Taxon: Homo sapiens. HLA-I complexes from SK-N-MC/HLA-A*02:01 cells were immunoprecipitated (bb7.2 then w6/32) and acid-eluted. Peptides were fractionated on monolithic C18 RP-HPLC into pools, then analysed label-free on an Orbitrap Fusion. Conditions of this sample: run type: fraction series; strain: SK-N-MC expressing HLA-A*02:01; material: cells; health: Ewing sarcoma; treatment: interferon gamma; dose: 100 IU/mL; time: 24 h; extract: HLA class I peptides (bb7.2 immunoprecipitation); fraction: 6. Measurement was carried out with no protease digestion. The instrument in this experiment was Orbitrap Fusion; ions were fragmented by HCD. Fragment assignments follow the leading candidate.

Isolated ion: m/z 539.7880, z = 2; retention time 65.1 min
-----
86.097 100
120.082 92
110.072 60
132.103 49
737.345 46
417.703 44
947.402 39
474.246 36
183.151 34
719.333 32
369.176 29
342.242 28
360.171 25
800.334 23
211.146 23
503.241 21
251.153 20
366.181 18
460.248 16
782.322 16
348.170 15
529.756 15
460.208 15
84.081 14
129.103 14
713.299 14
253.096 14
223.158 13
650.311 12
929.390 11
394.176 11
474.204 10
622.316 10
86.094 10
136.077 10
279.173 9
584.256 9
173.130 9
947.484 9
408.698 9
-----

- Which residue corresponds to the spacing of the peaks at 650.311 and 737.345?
  The residue matching the gap of 87.034 is serine (S), residue mass 87.032.

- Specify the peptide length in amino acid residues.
  It has 9 residues.

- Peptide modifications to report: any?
  The answer is no.

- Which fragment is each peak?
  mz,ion
86.097,imm. L/I
110.072,imm. H
120.082,imm. F
132.103,y1
183.151,int. PL-CO
211.146,int. PL
223.158,a2
251.153,b2
253.096,int. DH
342.242,y3
348.170,b3-H2O
360.171,b6-H2O²⁺
366.181,b3
369.176,b6²⁺
408.698,b7-H2O²⁺
417.703,b7²⁺
474.246,b8²⁺
503.241,b4
622.316,a5
650.311,b5
719.333,b6-H2O
737.345,b6
947.484,b8

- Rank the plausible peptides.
  HLDHFSPLI (prob. 99%)